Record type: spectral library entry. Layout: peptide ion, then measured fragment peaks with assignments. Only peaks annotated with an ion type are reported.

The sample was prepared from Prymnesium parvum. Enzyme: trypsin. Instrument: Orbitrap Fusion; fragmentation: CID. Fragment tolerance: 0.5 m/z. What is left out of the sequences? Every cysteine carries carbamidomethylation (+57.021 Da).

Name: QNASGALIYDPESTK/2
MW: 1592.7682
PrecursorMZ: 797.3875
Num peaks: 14
512.28 26 b6-NH3+
561.29 37 y5+
625.27 19 b7-NH3+
676.38 32 y6+
738.39 31 b8-NH3+
755.51 18 b8+
788.44 100 parent-H2O++
839.42 76 y7+
918.43 10 b9+
952.49 41 y8+
1033.45 9 b10+
1065.52 24 y9+
1193.62 15 y11+
1351.62 15 y13+
P(correct): 0.99

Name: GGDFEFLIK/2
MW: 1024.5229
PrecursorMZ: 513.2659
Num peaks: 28
147.14 16 y1+
230.11 29 b3+
260.27 47 y2+
373.33 24 y3+
377.16 29 b4+
378.14 4 b4+ isotope
456.28 35 y7++
488.29 9 b5-H2O+
504.28 45 parent-H2O++
506.17 25 b5+
507.18 6 b5+ isotope
520.39 42 y4+
521.34 11 y4+ isotope
649.46 75 y5+
650.41 26 y5+ isotope
653.27 13 b6+
654.23 5 b6+ isotope
748.35 5 b7-H2O+
766.37 40 b7+
767.36 18 b7+ isotope
796.53 54 y6+
797.49 25 y6+ isotope
861.43 13 b8-H2O+
862.42 6 b8-H2O+ isotope
879.44 100 b8+
880.44 49 b8+ isotope
911.54 16 y7+
912.48 9 y7+ isotope
P(correct): 0.99

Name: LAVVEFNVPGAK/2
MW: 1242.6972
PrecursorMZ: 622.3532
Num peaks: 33
185.16 8 b2+
284.28 23 b3+
355.31 13 a4+
372.28 100 y4+
373.24 13 y4+ isotope
383.30 17 b4+
471.36 13 y5+
472.32 3 y5+ isotope
484.32 4 a5+
512.30 23 b5+
513.30 4 b5+ isotope
530.35 25 y10++
585.38 21 y6+
586.37 5 y6+ isotope
659.44 11 b6+
660.43 4 b6+ isotope
732.45 45 y7+
733.47 14 y7+ isotope
756.41 5 b7-NH3+
773.43 8 b7+
774.44 3 b7+ isotope
855.46 15 b8-NH3+
856.49 6 b8-NH3+ isotope
861.49 60 y8+
862.49 23 y8+ isotope
872.55 47 b8+
873.53 19 b8+ isotope
960.50 49 y9+
961.52 18 y9+ isotope
1059.65 11 y10+
1060.60 6 y10+ isotope
1097.59 7 b11+
1098.57 3 b11+ isotope
P(correct): 0.99

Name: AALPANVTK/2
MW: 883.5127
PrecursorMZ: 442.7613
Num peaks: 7
143.15 4 b2+
256.17 33 b3+
315.15 11 y6++
371.73 36 y7++
433.75 3 parent-H2O++
629.39 100 y6+
742.53 10 y7+
P(correct): 0.99